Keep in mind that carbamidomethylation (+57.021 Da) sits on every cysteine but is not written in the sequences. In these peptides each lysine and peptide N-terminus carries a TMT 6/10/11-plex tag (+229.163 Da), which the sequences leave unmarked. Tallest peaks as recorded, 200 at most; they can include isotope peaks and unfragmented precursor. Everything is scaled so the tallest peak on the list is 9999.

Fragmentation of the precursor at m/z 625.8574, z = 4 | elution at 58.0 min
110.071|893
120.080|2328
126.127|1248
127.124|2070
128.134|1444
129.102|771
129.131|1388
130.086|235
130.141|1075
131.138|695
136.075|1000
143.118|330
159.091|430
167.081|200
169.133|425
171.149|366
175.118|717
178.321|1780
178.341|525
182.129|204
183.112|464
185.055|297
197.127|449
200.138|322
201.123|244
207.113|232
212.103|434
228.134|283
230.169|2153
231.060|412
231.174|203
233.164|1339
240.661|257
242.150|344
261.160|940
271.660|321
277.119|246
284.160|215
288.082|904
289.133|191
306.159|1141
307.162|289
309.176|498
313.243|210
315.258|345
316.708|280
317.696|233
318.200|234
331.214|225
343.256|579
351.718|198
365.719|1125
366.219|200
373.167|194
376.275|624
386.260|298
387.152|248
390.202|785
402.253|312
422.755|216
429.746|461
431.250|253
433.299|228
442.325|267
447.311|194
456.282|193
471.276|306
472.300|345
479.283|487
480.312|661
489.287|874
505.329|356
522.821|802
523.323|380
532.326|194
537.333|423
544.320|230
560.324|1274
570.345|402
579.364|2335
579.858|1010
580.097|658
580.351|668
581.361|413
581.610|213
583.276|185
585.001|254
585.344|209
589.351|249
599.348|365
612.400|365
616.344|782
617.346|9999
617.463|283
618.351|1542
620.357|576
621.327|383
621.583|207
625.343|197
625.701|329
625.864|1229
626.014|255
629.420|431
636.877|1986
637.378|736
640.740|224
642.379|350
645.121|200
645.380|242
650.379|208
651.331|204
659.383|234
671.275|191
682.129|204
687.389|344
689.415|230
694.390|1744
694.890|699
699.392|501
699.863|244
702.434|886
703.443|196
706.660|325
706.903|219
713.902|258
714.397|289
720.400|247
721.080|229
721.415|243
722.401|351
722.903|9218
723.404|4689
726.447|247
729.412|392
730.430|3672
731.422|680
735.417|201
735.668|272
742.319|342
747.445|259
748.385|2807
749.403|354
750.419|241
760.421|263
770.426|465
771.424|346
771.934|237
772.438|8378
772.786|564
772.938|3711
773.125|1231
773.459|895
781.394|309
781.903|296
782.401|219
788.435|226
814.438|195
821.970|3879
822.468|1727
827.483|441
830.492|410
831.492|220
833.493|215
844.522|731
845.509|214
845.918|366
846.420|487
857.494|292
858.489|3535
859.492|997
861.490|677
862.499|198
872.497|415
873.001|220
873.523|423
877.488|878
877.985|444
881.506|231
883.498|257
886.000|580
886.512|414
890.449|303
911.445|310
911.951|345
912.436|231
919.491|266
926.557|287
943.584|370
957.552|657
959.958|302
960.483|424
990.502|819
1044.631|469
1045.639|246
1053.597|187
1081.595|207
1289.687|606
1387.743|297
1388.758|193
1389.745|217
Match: TASAGIQVVGDDLTVTNPKR, 0.99
Mods: only the fixed ones; Molecular formula: C102[13C]8H188N28[15N]2O35; Theoretical neutral mass: 2499.4062 Da; Precursor error: -2.3 ppm; Bonds covered: 16 of 19; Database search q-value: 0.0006; Organism: Homo sapiens; Neutral mass: 2499.400 Da; Peptide ends: one end was not made by the enzyme; Residues whose order the peaks leave open: T16-K19
Ions assigned: 126.127 -> reporter ion, 127.124 -> reporter ion, 128.134 -> reporter ion, 129.131 -> reporter ion, 130.141 -> reporter ion, 131.138 -> reporter ion, 175.118 -> y1, 183.112 -> int(TV-H2O), 200.138 -> int(QV-CO), 201.123 -> int(TV), 212.103 -> int(NP), 228.134 -> int(QV), 230.169 -> intact tag, 231.060 -> int(DD), 231.174 -> intact tag 13C, 242.150 -> int(IQ), 288.082 -> int(GDD), 331.214 -> b1, 387.152 -> int(VGDD), 402.253 -> b2, 471.276 -> b3-H2O, 472.300 -> y6^2+, 489.287 -> b3, 522.821 -> y7^2+, 523.323 -> y7^2+ 13C, 532.326 -> a4, 560.324 -> b4, 579.364 -> y8^2+, 589.351 -> a5, 612.400 -> y3-NH3, 617.346 -> b5, 618.351 -> b5 13C, 636.877 -> y9^2+, 637.378 -> y9^2+ 13C, 694.390 -> y10^2+, 694.890 -> y10^2+ 13C, 702.434 -> a6, 703.443 -> a6 13C, 713.902 -> y11-H2O^2+, 722.903 -> y11^2+, 723.404 -> y11^2+ 13C, 726.447 -> y4-NH3, 730.430 -> b6, 772.438 -> y12^2+, 772.938 -> y12^2+ 13C, 821.970 -> y13^2+, 822.468 -> y13^2+ 13C, 830.492 -> a7, 831.492 -> a7 13C, 844.522 -> y5, 858.489 -> b7, 859.492 -> b7 13C, 877.488 -> y14-NH3^2+, 877.985 -> y14-NH3^2+ 13C, 886.000 -> y14^2+, 926.557 -> y6-NH3, 943.584 -> y6, 957.552 -> b8, 1044.631 -> y7, 1045.639 -> y7 13C

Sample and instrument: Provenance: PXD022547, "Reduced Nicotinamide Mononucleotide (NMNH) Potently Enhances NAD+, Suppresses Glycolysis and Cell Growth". Species of origin: Homo sapiens. Recorded for this sample: material: cultured cells. Cleavage enzyme: trypsin. Measured on Orbitrap Fusion Lumos (HCD).